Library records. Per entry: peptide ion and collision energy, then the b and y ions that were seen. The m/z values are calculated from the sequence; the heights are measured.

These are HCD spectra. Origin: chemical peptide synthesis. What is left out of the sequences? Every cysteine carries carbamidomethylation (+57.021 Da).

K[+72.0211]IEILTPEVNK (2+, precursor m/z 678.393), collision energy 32
* 147.1128 ... 29 "y1"
* 261.1557 ... 20 "y2"
* 314.2074 ... 47 "b2"
* 344.1872 ... 17 "y6^2"
* 360.2242 ... 21 "y3"
* 443.2500 ... 83 "b3"
* 457.2713 ... 7 "y8^2"
* 489.2667 ... 4 "y4"
* 521.7926 ... 3 "y9^2"
* 556.3341 ... 24 "b4"
* 586.3195 ... 100 "y5"
* 605.3399 ... 1 "b10^2"
* 687.3672 ... 49 "y6"
* 770.4658 ... 7 "b6"
* 800.4512 ... 43 "y7"
* 867.5186 ... 1 "b7"
* 913.5353 ... 33 "y8"
* 1042.5779 ... 76 "y9"
* 1155.6620 ... 14 "y10"

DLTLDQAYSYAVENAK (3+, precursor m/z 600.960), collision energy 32
* 147.1128 ... 44 "y1"
* 218.1499 ... 5 "y2"
* 229.1183 ... 100 "b2"
* 280.6556 ... 4 "y5^2"
* 330.1660 ... 24 "b3"
* 332.1928 ... 16 "y3"
* 397.7058 ... 2 "y7^2"
* 441.2218 ... 6 "y8^2"
* 461.2354 ... 18 "y4"
* 558.2720 ... 13 "y10^2"
* 558.2770 ... 13 "b5"
* 560.3038 ... 21 "y5"
* 631.3409 ... 48 "y6"
* 686.3356 ... 3 "b6"
* 757.3727 ... 10 "b7"
* 786.8807 ... 1 "y14^2"
* 794.4043 ... 18 "y7"
* 881.4363 ... 25 "y8"
* 920.4360 ... 3 "b8"
* 1007.4680 ... 1 "b9"
* 1044.4996 ... 10 "y9"
* 1115.5367 ... 3 "y10"
* 1358.6223 ... 1 "y12"

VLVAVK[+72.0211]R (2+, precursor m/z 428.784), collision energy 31
* 175.1190 ... 7 "y1"
* 213.1598 ... 50 "b2"
* 273.1739 ... 2 "y4^2"
* 312.2282 ... 5 "b3"
* 322.7081 ... 4 "y5^2"
* 375.2350 ... 4 "y2"
* 379.2502 ... 1 "y6^2"
* 383.2653 ... 1 "b4"
* 474.3035 ... 18 "y3"
* 482.3337 ... 1 "b5"
* 545.3406 ... 56 "y4"
* 644.4090 ... 100 "y5"
* 682.4498 ... 1 "b6"
* 757.4930 ... 11 "y6"

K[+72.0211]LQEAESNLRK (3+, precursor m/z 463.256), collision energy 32
* 147.1128 ... 44 "y1"
* 208.6526 ... 1 "y3^2"
* 265.6741 ... 4 "y4^2"
* 286.1579 ... 16 "b4^2"
* 303.2139 ... 14 "y2"
* 309.1901 ... 36 "y5^2"
* 314.2074 ... 34 "b2"
* 321.6765 ... 2 "b5^2"
* 373.7114 ... 14 "y6^2"
* 386.1978 ... 1 "b6^2"
* 409.2299 ... 18 "y7^2"
* 416.2980 ... 19 "y3"
* 442.2660 ... 35 "b3"
* 473.7513 ... 29 "y8^2"
* 530.3409 ... 22 "y4"
* 537.7805 ... 67 "y9^2"
* 543.2773 ... 3 "b9^2"
* 571.3086 ... 47 "b4"
* 594.3226 ... 50 "y10^2"
* 617.3729 ... 100 "y5"
* 621.3279 ... 2 "b10^2"
* 642.3457 ... 19 "b5"
* 746.4155 ... 49 "y6"
* 771.3883 ... 8 "b6"
* 817.4526 ... 23 "y7"
* 946.4952 ... 25 "y8"
* 1074.5538 ... 1 "y9"
* 1085.5474 ... 2 "b9"

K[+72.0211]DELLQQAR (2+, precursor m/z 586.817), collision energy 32
* 175.1190 ... 35 "y1"
* 246.1561 ... 21 "y2"
* 316.1503 ... 69 "b2"
* 336.1841 ... 3 "b5^2"
* 374.2146 ... 31 "y3"
* 400.2134 ... 3 "b6^2"
* 445.1929 ... 71 "b3"
* 502.2732 ... 64 "y4"
* 558.2770 ... 31 "b4"
* 615.3573 ... 100 "y5"
* 671.3610 ... 7 "b5"
* 728.4413 ... 42 "y6"
* 857.4839 ... 71 "y7"
* 927.4782 ... 1 "b7"
* 972.5109 ... 67 "y8"

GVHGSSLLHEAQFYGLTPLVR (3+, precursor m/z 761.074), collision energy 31
* 157.0972 ... 42 "b2"
* 175.1190 ... 100 "y1"
* 274.1874 ... 13 "y2"
* 294.1561 ... 39 "b3"
* 438.2096 ... 4 "b5"
* 444.7379 ... 16 "b9^2"
* 484.3242 ... 18 "y4"
* 509.2592 ... 22 "b10^2"
* 533.3082 ... 11 "y9^2"
* 544.7778 ... 11 "b11^2"
* 585.3719 ... 14 "y5"
* 597.3375 ... 7 "y10^2"
* 608.8071 ... 10 "b12^2"
* 638.3256 ... 5 "b7"
* 682.3413 ... 9 "b13^2"
* 698.4559 ... 5 "y6"
* 755.4774 ... 28 "y7"
* 765.9068 ... 8 "y13^2"
* 848.9257 ... 5 "b16^2"
* 918.5407 ... 22 "y8"
* 966.0229 ... 4 "y17^2"
* 994.5336 ... 18 "y18^2"
* 1004.5180 ... 3 "b19^2"
* 1017.5112 ... 5 "b10"
* 1063.0631 ... 2 "y19^2"
* 1065.6091 ... 36 "y9"
* 1193.6677 ... 3 "y10"
* 1216.6069 ... 7 "b12"
* 1264.7048 ... 24 "y11"

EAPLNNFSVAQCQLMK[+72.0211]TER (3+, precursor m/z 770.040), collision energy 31
* 175.1190 ... 81 "y1"
* 298.1397 ... 37 "b3"
* 304.1616 ... 23 "y2"
* 368.6865 ... 6 "y5^2"
* 405.2092 ... 50 "y3"
* 411.2238 ... 20 "b4"
* 489.2579 ... 14 "y7^2"
* 605.3253 ... 42 "y4"
* 639.3097 ... 35 "b6"
* 718.3552 ... 6 "y11^2"
* 736.3658 ... 100 "y5"
* 761.8713 ... 2 "y12^2"
* 786.3781 ... 1 "b7"
* 849.4499 ... 67 "y6"
* 972.4785 ... 26 "b9"
* 977.5084 ... 42 "y7"
* 1002.9795 ... 3 "b17^2"
* 1043.5156 ... 9 "b10"
* 1090.0354 ... 9 "y18^2"
* 1171.5742 ... 10 "b11"
* 1703.7880 ... 4 "b15"

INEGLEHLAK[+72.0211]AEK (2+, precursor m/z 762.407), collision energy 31
* 147.1128 ... 89 "y1"
* 228.1343 ... 45 "b2"
* 347.1925 ... 31 "y3"
* 357.1768 ... 47 "b3"
* 414.1983 ... 25 "b4"
* 434.7480 ... 35 "y7^2"
* 499.2693 ... 68 "y8^2"
* 547.3086 ... 48 "y4"
* 584.3220 ... 3 "y10^2"
* 618.3457 ... 63 "y5"
* 648.8433 ... 51 "y11^2"
* 656.3250 ... 5 "b6"
* 705.8648 ... 100 "y12^2"
* 731.4298 ... 83 "y6"
* 793.3839 ... 21 "b7"
* 868.4887 ... 30 "y7"
* 906.4680 ... 26 "b8"
* 977.5051 ... 77 "b9"
* 997.5313 ... 73 "y8"
* 1167.6368 ... 23 "y10"
* 1177.6212 ... 6 "b10"
* 1296.6794 ... 13 "y11"
* 1377.7009 ... 39 "b12"

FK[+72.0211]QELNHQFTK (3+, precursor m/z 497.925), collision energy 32
* 147.1128 ... 100 "y1"
* 248.1605 ... 23 "y2"
* 330.6768 ... 14 "y5^2"
* 348.1918 ... 44 "b2"
* 359.6921 ... 2 "b5^2"
* 387.6983 ... 10 "y6^2"
* 395.2289 ... 22 "y3"
* 444.2403 ... 8 "y7^2"
* 476.2504 ... 16 "b3"
* 485.2431 ... 5 "b7^2"
* 508.7616 ... 14 "y8^2"
* 523.2875 ... 20 "y4"
* 549.2723 ... 4 "b8^2"
* 572.7909 ... 17 "y9^2"
* 605.2930 ... 23 "b4"
* 622.8066 ... 1 "b9^2"
* 660.3464 ... 15 "y5"
* 672.8489 ... 30 "y10^2"
* 718.3770 ... 3 "b5"
* 774.3893 ... 11 "y6"
* 832.4199 ... 5 "b6"
* 887.4734 ... 6 "y7"
* 969.4789 ... 2 "b7"
* 1016.5160 ... 11 "y8"
* 1097.5375 ... 5 "b8"
* 1144.5746 ... 1 "y9"